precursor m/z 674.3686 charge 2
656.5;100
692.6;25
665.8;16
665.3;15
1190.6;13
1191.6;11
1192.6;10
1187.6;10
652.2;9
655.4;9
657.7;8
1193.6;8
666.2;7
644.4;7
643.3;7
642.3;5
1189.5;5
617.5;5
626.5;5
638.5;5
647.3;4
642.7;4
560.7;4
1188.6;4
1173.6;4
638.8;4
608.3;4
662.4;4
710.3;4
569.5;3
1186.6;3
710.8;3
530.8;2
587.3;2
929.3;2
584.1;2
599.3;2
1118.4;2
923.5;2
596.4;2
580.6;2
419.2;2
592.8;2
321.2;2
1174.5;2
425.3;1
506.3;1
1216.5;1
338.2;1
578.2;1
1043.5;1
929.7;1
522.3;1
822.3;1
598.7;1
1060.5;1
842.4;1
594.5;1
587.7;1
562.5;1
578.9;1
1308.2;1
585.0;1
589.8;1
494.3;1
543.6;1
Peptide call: [+304.2071]-NSTTNTHLR
Estimated confidence: probable, 90%
Molecular formula: C49[13C]7H95N17[15N]2O19; Theoretical neutral mass: 1346.7227 Da; Explained intensity: 6%; Bonds covered: 2 of 8; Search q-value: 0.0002; Taxon: Streptomyces formicae; Order taken from the database: S2-L8
Matched peaks: 665.3 [parent-H2O^2+] | 929.3 [y8] | 1173.6 [b8] | 1174.5 [b8 13C]

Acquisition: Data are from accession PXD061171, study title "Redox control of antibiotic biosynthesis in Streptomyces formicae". This sample is of Streptomyces formicae origin. Digestion protease: trypsin. Instrument: Orbitrap Eclipse, CID. Fragment m/z values are accurate only to about 0.5.